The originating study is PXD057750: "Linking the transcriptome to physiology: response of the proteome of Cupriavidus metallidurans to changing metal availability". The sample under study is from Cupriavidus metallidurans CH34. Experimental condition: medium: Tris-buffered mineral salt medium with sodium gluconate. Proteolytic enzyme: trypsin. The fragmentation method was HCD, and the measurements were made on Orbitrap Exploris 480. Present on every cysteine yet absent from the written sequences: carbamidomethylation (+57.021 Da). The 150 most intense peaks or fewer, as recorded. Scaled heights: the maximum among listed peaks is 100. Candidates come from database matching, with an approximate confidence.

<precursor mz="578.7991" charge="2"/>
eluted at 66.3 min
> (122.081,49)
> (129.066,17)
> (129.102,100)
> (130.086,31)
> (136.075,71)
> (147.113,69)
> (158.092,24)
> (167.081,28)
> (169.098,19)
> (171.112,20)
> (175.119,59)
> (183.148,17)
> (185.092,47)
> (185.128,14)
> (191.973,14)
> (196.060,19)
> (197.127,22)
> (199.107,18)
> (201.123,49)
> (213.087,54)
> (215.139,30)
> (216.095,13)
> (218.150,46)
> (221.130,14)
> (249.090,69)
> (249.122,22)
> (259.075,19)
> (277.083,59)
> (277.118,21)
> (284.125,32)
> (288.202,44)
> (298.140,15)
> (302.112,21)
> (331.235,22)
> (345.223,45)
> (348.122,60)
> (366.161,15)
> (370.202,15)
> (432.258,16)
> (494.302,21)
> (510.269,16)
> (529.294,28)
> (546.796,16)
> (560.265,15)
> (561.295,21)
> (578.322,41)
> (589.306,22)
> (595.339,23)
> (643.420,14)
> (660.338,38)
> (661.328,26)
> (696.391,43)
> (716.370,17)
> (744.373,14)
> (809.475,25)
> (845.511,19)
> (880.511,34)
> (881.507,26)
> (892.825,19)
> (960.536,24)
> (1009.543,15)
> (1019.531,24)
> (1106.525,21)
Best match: M[+15.9949]EALTTYLAK
Confidence: 0.99
Formula: C51H85N11O17S
Theoretical neutral mass: 1155.5846 Da
Share of listed intensity explained: 47%
Bonds covered: 9 of 9
Source protein: ABC-type transporter, periplasmic component: HAAT family (Rmet_1862, Q1LM85)
Residues whose order the peaks leave open: none
Peaks accounted for:
  129.102 y1-H2O
  130.086 y1-NH3
  136.075 imm(Y)
  147.113 y1
  201.123 y2-NH3
  213.087 b2-CH4SO
  218.150 y2
  249.090 a2
  259.075 b2-H2O
  277.083 b2
  284.125 b3-CH4SO
  331.235 y3
  348.122 b3
  494.302 y4
  546.796 precursor-CH4SO 2+
  595.339 y5
  696.391 y6
  809.475 y7
  880.511 y8
  881.507 y8 13C
  1009.543 y9